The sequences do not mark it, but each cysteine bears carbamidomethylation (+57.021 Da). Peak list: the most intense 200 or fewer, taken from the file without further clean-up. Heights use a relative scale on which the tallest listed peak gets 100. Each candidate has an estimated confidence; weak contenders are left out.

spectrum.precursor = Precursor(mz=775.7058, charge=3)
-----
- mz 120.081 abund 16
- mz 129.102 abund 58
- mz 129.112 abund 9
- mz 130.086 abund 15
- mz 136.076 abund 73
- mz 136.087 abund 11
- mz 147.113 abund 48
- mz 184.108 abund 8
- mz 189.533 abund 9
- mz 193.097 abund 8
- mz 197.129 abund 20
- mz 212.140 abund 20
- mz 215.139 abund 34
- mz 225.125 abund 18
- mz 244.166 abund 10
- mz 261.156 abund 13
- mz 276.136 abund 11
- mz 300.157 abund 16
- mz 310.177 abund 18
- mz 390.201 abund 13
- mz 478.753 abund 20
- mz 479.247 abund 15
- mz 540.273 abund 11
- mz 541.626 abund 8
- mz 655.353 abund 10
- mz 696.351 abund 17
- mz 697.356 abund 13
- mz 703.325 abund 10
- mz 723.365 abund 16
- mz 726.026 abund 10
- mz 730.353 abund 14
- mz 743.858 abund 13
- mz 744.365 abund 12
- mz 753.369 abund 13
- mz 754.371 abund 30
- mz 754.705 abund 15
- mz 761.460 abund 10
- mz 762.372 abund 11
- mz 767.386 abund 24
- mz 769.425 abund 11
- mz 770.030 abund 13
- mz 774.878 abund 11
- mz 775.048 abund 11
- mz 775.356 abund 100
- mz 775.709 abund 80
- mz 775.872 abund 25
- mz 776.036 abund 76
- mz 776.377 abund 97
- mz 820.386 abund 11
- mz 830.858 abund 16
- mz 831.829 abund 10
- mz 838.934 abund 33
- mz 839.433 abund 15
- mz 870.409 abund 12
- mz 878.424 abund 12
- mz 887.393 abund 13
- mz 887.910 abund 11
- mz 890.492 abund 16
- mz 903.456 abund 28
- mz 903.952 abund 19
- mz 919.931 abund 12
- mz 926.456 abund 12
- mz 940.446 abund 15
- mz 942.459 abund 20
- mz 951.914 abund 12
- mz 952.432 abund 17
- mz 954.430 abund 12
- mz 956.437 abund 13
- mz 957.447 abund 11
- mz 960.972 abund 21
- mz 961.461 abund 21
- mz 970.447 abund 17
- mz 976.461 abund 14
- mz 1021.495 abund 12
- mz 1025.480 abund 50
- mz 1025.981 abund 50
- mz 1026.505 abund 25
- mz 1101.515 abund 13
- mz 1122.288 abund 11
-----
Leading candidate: M[Oxidation]KEDEPWRITDNELELYK (99%)
Calculated mass: 2324.0995 Da; Matched intensity: 39%; Backbone bonds with an ion: 9 of 17; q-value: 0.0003; Neutral mass: 2324.096 Da; Order taken from the database: M1-K2, P6-E13
Peaks accounted for: y1 (147.113) | y2 (310.177) | y13^2 (838.934) | y14^2 (903.456) | y15^2 (960.972) | y16^2 (1025.480) | b2 (276.136) | b13^2 (830.858) | b14^2 (887.393) | b15^2 (951.914) | y1-18 (129.102) | y1-17 (130.086) | b2-64 (212.140) | p-64^3 (754.371) | p-17^3 (770.030) | p^3 (775.709) | imm R (129.112) | imm Y (136.076) | p-64^3 isotope (754.705) | y13^2 isotope (839.433) | y14^2 isotope (903.952) | y16^2 isotope (1025.981)

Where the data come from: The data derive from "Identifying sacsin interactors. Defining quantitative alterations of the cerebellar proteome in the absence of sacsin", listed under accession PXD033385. Species listed for the study: Homo sapiens and Mus musculus. The digestion used trypsin. The fragmentation method was HCD.